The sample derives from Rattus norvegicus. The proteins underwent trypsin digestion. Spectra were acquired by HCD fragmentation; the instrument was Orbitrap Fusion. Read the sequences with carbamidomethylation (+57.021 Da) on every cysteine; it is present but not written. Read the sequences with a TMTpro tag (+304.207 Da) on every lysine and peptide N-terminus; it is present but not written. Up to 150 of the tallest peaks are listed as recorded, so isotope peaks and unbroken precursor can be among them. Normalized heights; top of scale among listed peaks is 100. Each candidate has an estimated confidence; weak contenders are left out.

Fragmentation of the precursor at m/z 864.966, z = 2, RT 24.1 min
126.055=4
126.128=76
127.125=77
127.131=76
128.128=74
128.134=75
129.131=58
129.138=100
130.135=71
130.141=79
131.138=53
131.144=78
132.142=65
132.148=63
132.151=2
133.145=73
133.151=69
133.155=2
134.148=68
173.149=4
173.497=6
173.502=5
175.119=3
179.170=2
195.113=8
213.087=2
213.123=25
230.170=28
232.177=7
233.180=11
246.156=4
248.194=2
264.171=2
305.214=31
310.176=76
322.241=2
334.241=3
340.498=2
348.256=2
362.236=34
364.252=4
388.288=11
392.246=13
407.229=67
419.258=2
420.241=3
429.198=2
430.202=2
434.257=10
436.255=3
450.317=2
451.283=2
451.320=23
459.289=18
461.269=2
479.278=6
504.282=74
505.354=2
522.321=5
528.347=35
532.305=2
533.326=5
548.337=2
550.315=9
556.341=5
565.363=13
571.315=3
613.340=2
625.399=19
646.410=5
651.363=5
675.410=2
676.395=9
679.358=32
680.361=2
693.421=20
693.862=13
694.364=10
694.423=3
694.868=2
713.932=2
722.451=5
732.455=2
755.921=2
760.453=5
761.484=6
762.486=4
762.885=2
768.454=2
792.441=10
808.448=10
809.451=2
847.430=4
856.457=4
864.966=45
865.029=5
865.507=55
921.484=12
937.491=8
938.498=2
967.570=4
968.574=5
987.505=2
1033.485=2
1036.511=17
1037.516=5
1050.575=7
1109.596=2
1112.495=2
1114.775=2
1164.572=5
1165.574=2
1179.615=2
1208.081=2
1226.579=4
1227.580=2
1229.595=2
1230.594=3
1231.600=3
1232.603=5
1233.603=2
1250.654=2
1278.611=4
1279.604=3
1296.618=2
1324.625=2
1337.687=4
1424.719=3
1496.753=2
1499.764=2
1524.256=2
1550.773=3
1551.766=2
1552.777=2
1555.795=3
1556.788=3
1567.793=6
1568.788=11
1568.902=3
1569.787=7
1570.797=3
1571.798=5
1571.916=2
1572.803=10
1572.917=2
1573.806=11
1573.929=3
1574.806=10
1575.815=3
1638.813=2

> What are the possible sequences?
SSAELEDQNK (prob. 99%)

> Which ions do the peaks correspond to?
| m/z | ion |
|---|---|
| 126.128 | reporter ion |
| 127.125 | reporter ion |
| 127.131 | reporter ion |
| 128.128 | reporter ion |
| 128.134 | reporter ion |
| 129.131 | reporter ion |
| 129.138 | reporter ion |
| 130.135 | reporter ion |
| 130.141 | reporter ion |
| 131.138 | reporter ion |
| 131.144 | reporter ion |
| 132.142 | reporter ion |
| 132.148 | reporter ion |
| 132.151 | reporter ion |
| 133.145 | reporter ion |
| 133.151 | reporter ion |
| 133.155 | reporter ion |
| 134.148 | reporter ion |
| 305.214 | cleaved tag |
| 364.252 | a1 |
| 392.246 | b1 |
| 451.283 | a2 |
| 451.320 | y1 |
| 461.269 | b2-H2O |
| 479.278 | b2 |
| 522.321 | a3 |
| 532.305 | b3-H2O |
| 548.337 | y2-NH3 |
| 550.315 | b3 |
| 565.363 | y2 |
| 651.363 | a4 |
| 675.410 | y3-H2O |
| 676.395 | y3-NH3 |
| 679.358 | b4 |
| 680.361 | b4+i |
| 693.421 | y3 |
| 694.423 | y3+i |
| 792.441 | b5 |
| 808.448 | y4 |
| 809.451 | y4+i |
| 856.457 | precursor-NH3^2 |
| 864.966 | precursor^2 |
| 921.484 | b6 |
| 937.491 | y5 |
| 938.498 | y5+i |
| 1036.511 | b7 |
| 1037.516 | b7+i |
| 1050.575 | y6 |
| 1164.572 | b8 |
| 1165.574 | b8+i |
| 1179.615 | y7 |
| 1250.654 | y8 |
| 1278.611 | b9 |
| 1279.604 | b9+i |
| 1337.687 | y9 |

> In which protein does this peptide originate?
Microtubule crosslinking factor 2 (Mtcl2, A0A8I5ZZ05), residues 767 to 776 (other genes whose proteins hold it: 1).

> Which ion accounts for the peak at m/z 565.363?
m/z 565.363: y2, the last 2 residues (NK), charge 1+.

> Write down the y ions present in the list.
y1, y2, y3, y4, y5, y6, y7, y8 and y9.

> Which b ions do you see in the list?
b1, b2, b3, b4, b5, b6, b7, b8 and b9.